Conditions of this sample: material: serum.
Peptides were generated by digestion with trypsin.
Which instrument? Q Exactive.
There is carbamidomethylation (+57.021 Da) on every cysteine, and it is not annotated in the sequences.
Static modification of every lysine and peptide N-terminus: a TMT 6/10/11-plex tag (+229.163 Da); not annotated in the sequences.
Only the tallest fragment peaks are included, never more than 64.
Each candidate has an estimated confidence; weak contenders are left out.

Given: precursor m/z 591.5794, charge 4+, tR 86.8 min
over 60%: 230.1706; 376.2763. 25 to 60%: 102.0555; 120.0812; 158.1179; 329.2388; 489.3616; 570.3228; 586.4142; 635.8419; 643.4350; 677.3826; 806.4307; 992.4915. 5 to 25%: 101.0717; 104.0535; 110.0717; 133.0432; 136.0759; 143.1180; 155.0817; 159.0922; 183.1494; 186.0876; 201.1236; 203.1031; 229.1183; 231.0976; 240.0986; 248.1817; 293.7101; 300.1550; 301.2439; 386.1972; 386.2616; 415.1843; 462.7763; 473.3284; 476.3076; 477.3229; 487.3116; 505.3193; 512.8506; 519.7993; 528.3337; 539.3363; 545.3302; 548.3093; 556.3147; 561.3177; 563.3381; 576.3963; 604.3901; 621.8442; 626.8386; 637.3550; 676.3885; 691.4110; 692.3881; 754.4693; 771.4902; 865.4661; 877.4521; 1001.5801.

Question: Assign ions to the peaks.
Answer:
* 376.2763 = y1 +K
* 489.3616 = y2 +L
* 586.4142 = y3 +P
* 293.7101 = y3²⁺
* 643.4350 = y4 +G
* 771.4902 = y5 +Q
* 1001.5801 = y7 +TE
* 329.2388 = b1 +V
* 476.3076 = b2 +F
* 563.3381 = b3 +S
* 677.3826 = b4 +N
* 806.4307 = b5 +E
* 877.4521 = b6 +A
* 992.4915 = b7 +D
* 754.4693 = y5-NH3
* 545.3302 = b3-H2O
* 301.2439 = a1
* 155.0817 = internal-GP
* 186.0876 = internal-QG
* 201.1236 = internal-LS
* 203.1031 = internal-TE-CO
* 229.1183 = internal-DL
* 231.0976 = internal-TE
* 300.1550 = internal-ADL
* 101.0717 = Q immonium
* 102.0555 = E immonium
* 120.0812 = F immonium
* 230.1706 = cleaved tag

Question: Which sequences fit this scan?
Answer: {"VFSNEADLSGITEQGPLK": "99%"}